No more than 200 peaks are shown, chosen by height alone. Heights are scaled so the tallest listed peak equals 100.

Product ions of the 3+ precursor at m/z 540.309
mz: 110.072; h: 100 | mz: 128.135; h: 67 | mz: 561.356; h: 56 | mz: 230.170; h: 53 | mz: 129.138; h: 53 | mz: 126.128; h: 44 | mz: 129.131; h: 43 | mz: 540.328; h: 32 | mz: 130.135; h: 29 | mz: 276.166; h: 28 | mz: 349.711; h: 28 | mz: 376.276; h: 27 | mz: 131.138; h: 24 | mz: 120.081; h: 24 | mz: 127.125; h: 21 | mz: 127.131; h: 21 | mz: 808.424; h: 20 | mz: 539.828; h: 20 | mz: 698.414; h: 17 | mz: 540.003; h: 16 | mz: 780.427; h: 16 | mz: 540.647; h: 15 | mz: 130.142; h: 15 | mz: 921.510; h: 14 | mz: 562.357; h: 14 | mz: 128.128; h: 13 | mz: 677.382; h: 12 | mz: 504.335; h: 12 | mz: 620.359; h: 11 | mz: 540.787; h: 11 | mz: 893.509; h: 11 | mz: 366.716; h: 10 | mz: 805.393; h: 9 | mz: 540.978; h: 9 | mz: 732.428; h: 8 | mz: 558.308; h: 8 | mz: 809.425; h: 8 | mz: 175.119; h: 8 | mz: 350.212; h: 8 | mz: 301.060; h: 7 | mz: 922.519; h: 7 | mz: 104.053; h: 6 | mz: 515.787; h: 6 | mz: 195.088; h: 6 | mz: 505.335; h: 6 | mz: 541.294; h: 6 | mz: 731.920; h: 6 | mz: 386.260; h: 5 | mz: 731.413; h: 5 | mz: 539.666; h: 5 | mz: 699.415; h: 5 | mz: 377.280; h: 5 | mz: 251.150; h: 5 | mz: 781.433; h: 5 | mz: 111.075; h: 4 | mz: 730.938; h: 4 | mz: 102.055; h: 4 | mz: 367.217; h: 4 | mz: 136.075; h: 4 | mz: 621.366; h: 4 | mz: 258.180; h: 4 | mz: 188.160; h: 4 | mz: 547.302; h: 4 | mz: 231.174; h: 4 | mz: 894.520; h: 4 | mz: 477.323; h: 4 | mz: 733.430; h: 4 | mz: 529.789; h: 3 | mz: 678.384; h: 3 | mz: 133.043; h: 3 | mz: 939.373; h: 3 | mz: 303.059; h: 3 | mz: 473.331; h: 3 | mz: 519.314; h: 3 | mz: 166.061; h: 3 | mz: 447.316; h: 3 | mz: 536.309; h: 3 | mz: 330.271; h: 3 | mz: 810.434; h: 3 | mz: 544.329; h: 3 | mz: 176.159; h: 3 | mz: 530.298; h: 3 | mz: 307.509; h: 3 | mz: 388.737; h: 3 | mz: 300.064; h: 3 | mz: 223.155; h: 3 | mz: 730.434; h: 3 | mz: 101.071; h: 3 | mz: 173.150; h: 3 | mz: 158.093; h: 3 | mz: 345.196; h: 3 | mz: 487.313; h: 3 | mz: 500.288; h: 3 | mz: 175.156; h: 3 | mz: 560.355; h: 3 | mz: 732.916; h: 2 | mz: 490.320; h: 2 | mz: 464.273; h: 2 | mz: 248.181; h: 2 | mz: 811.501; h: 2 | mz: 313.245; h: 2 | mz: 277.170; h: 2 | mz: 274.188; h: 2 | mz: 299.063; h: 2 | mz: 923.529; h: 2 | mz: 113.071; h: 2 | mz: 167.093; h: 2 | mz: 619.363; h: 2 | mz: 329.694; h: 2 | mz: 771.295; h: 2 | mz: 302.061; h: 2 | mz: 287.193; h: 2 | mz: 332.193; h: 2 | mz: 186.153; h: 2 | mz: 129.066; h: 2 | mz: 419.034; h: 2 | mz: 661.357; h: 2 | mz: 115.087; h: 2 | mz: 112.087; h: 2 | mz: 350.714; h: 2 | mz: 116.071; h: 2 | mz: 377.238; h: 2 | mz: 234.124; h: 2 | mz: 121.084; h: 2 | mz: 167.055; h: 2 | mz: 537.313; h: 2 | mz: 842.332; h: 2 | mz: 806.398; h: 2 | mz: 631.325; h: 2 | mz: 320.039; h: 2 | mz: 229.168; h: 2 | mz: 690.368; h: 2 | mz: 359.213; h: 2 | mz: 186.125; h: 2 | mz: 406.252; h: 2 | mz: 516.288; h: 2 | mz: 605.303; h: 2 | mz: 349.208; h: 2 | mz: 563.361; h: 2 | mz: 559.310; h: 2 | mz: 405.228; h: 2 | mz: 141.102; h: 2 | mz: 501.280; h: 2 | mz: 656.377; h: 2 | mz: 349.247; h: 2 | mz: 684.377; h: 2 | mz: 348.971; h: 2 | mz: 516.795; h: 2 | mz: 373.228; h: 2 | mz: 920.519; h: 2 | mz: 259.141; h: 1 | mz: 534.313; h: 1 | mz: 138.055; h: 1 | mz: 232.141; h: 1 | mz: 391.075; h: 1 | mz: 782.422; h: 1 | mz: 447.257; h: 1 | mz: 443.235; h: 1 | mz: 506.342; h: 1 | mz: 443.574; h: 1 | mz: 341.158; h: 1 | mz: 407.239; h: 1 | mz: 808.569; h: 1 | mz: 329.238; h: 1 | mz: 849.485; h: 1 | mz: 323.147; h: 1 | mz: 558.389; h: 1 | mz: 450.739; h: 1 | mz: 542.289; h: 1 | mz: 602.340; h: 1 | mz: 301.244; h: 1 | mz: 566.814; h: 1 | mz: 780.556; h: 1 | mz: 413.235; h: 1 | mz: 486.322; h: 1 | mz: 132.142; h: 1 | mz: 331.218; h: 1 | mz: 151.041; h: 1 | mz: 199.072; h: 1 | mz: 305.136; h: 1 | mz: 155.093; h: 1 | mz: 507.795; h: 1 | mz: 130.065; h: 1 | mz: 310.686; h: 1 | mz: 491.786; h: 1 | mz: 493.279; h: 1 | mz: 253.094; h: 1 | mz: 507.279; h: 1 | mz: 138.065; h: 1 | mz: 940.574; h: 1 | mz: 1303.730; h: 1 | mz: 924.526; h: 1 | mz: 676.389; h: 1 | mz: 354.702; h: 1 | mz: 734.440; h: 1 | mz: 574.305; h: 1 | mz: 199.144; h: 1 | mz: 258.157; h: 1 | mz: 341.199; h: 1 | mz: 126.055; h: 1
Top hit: FK[TMT6plex]DGMLHGQK[TMT6plex] (near certain)
Monoisotopic mass: 1617.9067 Da | Explained intensity: 66% | Protein's organism: Canis lupus | Neutral mass: 1617.905 Da | Residues whose order the peaks leave open: F1-D3
Interpreted peaks:
  110.072 immonium H
  128.135 reporter
  561.356 y3
  230.170 intact tag
  129.138 reporter
  126.128 reporter
  129.131 reporter
  130.135 reporter
  349.711 y4²⁺
  376.276 y1
  131.138 reporter
  120.081 immonium F
  127.125 reporter
  127.131 reporter
  808.424 b5
  698.414 y4
  780.427 a5
  130.142 reporter
  921.510 b6
  562.357 y3 M+1
  128.128 reporter
  677.382 b4
  504.335 y2
  620.359 b3
  893.509 a6
  809.425 b5 M+1
  350.212 y4²⁺ M+1
  922.519 b6 M+1
  104.053 immonium M
  195.088 internal HG
  505.335 y2 M+1
  699.415 y4 M+1
  377.280 y1 M+1
  251.150 internal LH
  781.433 a5 M+1
  111.075 immonium H M+1
  621.366 b3 M+1
  231.174 intact tag M+1
  894.520 a6 M+1
  529.789 b7²⁺
  678.384 b4 M+1
  810.434 b5 M+2
  544.329 y3-NH3
  223.155 internal LH-CO
  101.071 immonium Q
  487.313 y2-NH3
  500.288 y7²⁺
  811.501 y5
  923.529 b6 M+2
  167.093 internal HG-CO
  661.357 internal K[TMT6plex]DGM
  350.714 y4²⁺ M+2
  121.084 immonium F M+1
  406.252 y5²⁺
  563.361 y3 M+2
  534.313 prec-H2O³⁺
  506.342 y2 M+2
  323.147 internal HGQ
  486.322 y2-H2O
  132.142 reporter M+1
  310.686 b3²⁺
  924.526 b6 M+3
  341.199 y4-NH3²⁺

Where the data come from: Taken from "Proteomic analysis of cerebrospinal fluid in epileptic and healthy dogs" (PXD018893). Sample from Canis lupus familiaris. Recorded for this sample: material: cerebrospinal fluid. Cleaved with trypsin. MS used: Q Exactive Plus.